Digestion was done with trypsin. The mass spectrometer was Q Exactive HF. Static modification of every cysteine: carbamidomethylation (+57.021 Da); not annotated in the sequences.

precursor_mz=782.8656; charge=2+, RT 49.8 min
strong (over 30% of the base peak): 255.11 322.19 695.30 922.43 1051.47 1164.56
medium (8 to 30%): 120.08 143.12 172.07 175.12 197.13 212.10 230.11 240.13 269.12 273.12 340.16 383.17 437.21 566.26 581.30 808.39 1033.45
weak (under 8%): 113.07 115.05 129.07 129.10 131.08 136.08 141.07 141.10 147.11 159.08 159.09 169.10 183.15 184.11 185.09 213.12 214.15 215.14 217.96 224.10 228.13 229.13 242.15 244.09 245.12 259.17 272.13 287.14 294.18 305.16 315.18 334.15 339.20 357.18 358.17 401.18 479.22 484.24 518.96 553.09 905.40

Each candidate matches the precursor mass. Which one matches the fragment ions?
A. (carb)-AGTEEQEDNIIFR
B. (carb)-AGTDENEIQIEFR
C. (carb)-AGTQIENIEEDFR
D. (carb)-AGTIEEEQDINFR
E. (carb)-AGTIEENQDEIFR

C. b and y ions matched to peaks: 5 for A, 5 for B, 13 for C, 5 for D and 5 for E.

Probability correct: 85%
Interpreted peaks: b1 (115.05), imm F (120.08), int(GT-CO) (131.08), int(GT-H2O) (141.07), int(GT) (159.08), b2 (172.07), y1 (175.12), int(TQ-H2O) (212.10), int(QI-CO) (214.15), int(NI) (228.13), int(TQ) (230.11), int(QI) (242.15), int(EN) (244.09), a3 (245.12), b3-H2O (255.11), int(GTQ-H2O) (269.12), b3 (273.12), int(GTQ) (287.14), y2-NH3 (305.16), y2 (322.19), int(IEN) (357.18), b4-H2O (383.17), b4 (401.18), y3 (437.21), y4 (566.26), y5 (695.30), y6 (808.39), y7-NH3 (905.40), y7 (922.43), y8 (1051.47), y9 (1164.56)